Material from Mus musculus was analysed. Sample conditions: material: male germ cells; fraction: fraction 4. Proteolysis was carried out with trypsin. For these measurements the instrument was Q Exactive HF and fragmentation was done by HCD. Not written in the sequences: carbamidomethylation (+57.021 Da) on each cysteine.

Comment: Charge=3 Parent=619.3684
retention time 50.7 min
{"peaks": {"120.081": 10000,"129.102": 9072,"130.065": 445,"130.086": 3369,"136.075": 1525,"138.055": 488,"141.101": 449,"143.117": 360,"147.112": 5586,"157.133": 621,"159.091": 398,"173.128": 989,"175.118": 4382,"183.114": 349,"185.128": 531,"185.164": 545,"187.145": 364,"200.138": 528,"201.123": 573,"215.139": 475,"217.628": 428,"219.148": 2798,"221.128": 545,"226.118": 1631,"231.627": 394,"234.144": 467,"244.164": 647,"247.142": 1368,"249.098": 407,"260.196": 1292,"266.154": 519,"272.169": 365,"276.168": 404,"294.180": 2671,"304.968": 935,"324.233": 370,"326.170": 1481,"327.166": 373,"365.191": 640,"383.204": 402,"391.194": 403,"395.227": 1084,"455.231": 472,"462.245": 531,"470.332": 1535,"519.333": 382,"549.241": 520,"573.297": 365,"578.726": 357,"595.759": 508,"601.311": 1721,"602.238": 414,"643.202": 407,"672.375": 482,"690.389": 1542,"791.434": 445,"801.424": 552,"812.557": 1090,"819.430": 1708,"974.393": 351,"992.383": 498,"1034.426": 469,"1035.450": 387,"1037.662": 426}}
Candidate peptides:
#1 EPRPPLEPQTIKPILK - almost certain
Precursor mass error: -5.2 ppm | Intensity explained: 40% | Backbone bonds with an ion: 9 of 15 | Protein: Stalled ribosome sensor GCN1 (Gcn1, E9PVA8) | Taxon: Mus musculus | Precursor neutral mass: 1855.083 Da | Order not fixed by the main ion series: E1-R3, P4-L6, P8-Q9, I11-K12
Annotated peaks: y1 at 147.112; y2 at 260.196; y3^2+ at 187.145; y4 at 470.332; y7 at 812.557; y9 at 1037.662; y9^2+ at 519.333; b3 at 383.204; b6 at 690.389; b7 at 819.430; b10^2+ at 573.297; y1-18 at 129.102; y1-17 at 130.086; b3-18 at 365.191; b4-18 at 462.245; b4-18^2+ at 231.627; b6-18 at 672.375; b7-18 at 801.424; a7 at 791.434; int. PQT at 327.166